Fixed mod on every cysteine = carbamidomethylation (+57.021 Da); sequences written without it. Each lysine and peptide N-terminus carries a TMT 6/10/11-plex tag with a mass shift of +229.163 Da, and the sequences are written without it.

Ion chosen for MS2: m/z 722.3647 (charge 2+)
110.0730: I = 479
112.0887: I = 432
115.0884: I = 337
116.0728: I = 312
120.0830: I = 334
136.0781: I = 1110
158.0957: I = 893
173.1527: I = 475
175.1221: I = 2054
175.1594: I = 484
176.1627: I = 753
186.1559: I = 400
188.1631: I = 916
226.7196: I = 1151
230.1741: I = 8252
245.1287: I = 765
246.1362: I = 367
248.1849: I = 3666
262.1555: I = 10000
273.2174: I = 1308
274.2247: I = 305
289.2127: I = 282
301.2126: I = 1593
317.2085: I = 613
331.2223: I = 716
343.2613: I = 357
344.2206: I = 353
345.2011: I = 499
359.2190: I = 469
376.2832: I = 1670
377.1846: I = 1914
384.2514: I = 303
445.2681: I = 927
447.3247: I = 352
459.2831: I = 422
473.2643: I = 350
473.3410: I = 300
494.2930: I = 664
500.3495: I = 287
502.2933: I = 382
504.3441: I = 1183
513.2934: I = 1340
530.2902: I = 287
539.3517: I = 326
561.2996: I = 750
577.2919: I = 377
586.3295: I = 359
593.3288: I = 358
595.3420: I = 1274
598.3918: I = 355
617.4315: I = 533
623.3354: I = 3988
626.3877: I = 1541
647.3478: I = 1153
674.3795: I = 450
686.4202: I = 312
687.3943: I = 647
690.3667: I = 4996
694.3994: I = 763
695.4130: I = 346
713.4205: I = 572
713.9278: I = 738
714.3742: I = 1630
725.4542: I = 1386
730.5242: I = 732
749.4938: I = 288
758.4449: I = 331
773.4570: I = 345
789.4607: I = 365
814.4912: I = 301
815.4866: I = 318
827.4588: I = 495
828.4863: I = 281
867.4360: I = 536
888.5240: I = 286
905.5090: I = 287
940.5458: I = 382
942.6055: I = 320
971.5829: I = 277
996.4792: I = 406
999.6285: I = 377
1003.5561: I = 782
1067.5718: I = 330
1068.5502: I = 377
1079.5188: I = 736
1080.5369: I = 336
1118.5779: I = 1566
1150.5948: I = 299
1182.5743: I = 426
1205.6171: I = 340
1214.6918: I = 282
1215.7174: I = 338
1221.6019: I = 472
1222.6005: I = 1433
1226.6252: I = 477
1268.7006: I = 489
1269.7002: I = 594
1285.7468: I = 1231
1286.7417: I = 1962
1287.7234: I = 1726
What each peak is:
m/z 175.1221: y1
m/z 262.1555: y2
m/z 377.1846: y3
m/z 867.4360: y7
m/z 996.4792: y8
m/z 301.2126: b1
m/z 577.2919: b3
m/z 1182.5743: b8
m/z 158.0957: y1-17
m/z 245.1287: y2-17
m/z 1079.5188: y9-64
m/z 384.2514: b2-64
m/z 513.2934: b3-64
m/z 626.3877: b4-64
m/z 725.4542: b5-64
m/z 888.5240: b6-64
m/z 1003.5561: b7-64
m/z 1118.5779: b8-64
m/z 1205.6171: b9-64
m/z 273.2174: a1
m/z 690.3667: parent-64^2+
m/z 112.0887: R-17 immonium
m/z 136.0781: Y immonium
m/z 230.1741: whole tag
m/z 274.2247: a1 iso1
m/z 1080.5369: y9-64 iso1
Rank 1: AM(+15.99)EIVYDDSR - 0.99
PTMs: oxidation on M2
Chemical formula: C58[13C]4H99N14[15N]O22S
Calculated mass: 1442.6914 Da
Cleavages seen: 6 of 9
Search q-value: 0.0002
Neutral mass: 1442.715 Da
Residues whose order the peaks leave open: I4-D7

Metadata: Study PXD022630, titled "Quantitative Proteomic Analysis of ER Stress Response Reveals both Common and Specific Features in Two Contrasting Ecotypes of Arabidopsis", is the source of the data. Species sampled: Arabidopsis thaliana. Recorded for this sample: material: whole seedlings. Proteolytic enzyme: trypsin. Mass spectrometer: Q Exactive. Fragmentation method: HCD.